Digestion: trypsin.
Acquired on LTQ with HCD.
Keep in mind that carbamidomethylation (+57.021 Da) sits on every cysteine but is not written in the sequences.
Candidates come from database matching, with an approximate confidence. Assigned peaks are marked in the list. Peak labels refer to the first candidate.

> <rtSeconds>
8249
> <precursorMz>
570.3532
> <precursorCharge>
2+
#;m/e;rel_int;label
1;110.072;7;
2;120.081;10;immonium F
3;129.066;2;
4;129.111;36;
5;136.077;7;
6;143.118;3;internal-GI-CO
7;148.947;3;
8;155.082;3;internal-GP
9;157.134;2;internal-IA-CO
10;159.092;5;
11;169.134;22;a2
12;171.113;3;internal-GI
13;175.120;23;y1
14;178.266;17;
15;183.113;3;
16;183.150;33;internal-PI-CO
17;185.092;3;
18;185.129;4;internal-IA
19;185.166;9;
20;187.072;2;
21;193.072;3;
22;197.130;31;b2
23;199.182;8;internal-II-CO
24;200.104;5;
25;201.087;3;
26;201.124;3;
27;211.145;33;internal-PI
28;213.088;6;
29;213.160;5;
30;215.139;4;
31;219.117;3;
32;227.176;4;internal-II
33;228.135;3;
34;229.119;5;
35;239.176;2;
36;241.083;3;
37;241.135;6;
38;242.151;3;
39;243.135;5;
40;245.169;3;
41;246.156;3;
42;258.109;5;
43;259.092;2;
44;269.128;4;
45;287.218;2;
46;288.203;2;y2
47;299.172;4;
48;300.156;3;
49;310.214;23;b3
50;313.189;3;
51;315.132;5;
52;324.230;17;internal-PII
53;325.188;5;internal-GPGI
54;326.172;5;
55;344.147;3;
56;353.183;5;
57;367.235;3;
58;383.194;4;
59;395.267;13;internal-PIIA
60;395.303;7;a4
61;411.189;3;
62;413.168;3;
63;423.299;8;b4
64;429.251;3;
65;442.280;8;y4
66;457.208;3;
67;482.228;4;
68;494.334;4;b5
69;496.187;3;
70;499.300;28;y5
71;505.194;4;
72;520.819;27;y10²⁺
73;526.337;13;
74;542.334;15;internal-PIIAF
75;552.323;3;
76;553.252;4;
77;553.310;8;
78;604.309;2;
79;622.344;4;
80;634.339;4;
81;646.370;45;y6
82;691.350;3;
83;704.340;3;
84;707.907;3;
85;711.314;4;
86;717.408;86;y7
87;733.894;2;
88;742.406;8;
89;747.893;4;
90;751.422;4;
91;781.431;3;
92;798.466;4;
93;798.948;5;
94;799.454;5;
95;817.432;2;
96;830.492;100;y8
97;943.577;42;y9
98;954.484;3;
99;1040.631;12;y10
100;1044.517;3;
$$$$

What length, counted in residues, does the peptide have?
11 amino acid residues.

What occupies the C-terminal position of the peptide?
Arginine (R).

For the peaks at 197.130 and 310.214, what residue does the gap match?
The interval measures 113.084 and matches leucine or isoleucine (L/I), residue mass 113.084.

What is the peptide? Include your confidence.
VPIIAFGPGIR (99%)

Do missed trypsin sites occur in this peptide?
Zero missed sites.